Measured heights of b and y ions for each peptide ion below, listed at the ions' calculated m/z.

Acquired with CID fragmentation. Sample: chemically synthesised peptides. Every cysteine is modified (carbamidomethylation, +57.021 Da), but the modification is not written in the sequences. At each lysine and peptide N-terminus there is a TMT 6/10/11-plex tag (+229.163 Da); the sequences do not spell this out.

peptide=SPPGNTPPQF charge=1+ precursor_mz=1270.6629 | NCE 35
1105.584 [90] b9+
954.468 [999] y9+
880.473 [10] b7+
857.415 [50] y8+
783.420 [270] b6+
682.372 [100] b5+
589.298 [10] y5+
488.250 [120] y4+

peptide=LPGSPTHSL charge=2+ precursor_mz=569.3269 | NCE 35
919.520 [40] b7+
795.400 [250] y8+
782.461 [529] b6+
698.347 [20] y7+
681.413 [10] b5+
641.325 [20] y6+
584.361 [210] b4+
554.293 [230] y5+
503.780 [999] b8++
497.328 [60] b3+
460.264 [739] b7++
457.241 [20] y4+
440.307 [30] b2+
356.193 [130] y3+
343.254 [290] b1+
229.124 [10] y4++
219.134 [20] y2+

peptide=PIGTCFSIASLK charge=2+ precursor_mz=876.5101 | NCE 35
1425.797 [180] y11+
1376.745 [210] b11+
1312.713 [999] y10+
1263.661 [360] b10+
1255.692 [280] y9+
1176.628 [669] b9+
1154.644 [480] y8+
1105.591 [500] b8+
994.613 [500] y7+
992.507 [579] b7+
905.475 [280] b6+
847.545 [629] y6+
760.513 [340] y5+
758.407 [370] b5+
713.402 [20] y11++
647.429 [899] y4+
598.376 [270] b4+
577.826 [170] y8++
576.392 [749] y3+
497.810 [60] y7++
497.328 [280] b3+
489.360 [310] y2+
440.307 [450] b2+
376.276 [729] y1+
327.223 [20] b1+

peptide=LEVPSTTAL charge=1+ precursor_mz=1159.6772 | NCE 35
1028.583 [410] b8+
957.545 [260] b7+
856.498 [170] b6+
755.450 [100] b5+
688.388 [40] y7+
668.418 [50] b4+
589.319 [110] y6+
571.365 [999] b3+
472.297 [689] b2+
343.254 [60] b1+

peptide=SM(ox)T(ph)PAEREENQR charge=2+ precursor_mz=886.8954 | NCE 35
1356.570 [80] b9+
1309.553 [10] y10+
1227.528 [30] b8+
1128.539 [999] y9+
1098.485 [20] b7+
960.449 [90] y7+
942.384 [170] b6+
831.407 [559] y6+
813.342 [240] b5+
799.840 [250] b11++
728.798 [130] y11++
678.789 [20] b9++
675.306 [170] y5+
655.280 [10] y10++
645.252 [100] b3+
564.773 [50] y9++
549.746 [100] b7++
546.263 [170] y4+
464.238 [60] b2+
417.220 [280] y3+
317.202 [70] b1+
303.178 [40] y2+